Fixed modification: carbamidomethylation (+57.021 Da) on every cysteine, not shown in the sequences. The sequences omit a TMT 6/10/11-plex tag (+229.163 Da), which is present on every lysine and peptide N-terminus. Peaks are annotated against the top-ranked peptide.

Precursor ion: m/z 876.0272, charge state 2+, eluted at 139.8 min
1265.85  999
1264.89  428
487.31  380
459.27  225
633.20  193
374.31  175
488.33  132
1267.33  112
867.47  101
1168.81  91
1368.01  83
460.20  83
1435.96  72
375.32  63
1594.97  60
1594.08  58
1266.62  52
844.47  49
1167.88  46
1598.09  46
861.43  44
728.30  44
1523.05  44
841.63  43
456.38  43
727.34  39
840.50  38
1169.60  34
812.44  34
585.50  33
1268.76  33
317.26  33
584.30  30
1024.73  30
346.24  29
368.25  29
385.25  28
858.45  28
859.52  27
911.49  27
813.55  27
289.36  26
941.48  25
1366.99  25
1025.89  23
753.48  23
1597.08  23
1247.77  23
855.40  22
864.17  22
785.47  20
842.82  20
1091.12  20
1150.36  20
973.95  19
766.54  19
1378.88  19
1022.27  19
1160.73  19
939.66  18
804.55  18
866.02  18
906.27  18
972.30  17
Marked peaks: y3 = 385.25 | y8 = 840.50 | y11 = 1167.88 | y12 = 1264.89 | y12^2 = 633.20 | b1 = 317.26 | b2 = 374.31 | b3 = 487.31 | b6 = 812.44 | b7 = 911.49 | b8 = 1024.73 | b10 = 1168.81 | b12 = 1366.99 | y3-NH3 = 368.25 | y12-NH3 = 1247.77 | a1 = 289.36 | a2 = 346.24 | a3 = 459.27 | a13 = 1435.96 | b2 iso1 = 375.32 | b3 iso1 = 488.33 | b8 iso1 = 1025.89
Rank 1: SGLPPMVLGSVVPLR, probability 99%
Backbone bonds with an ion: 9 of 14
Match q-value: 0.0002
Protein's organism: Paratrimastix pyriformis

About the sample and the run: The sample material stems from Paratrimastix pyriformis. The proteins were cleaved with trypsin. Note that the data were acquired on Orbitrap Fusion with CID fragmentation. Fragments were measured at unit resolution, so match them within 0.5 m/z.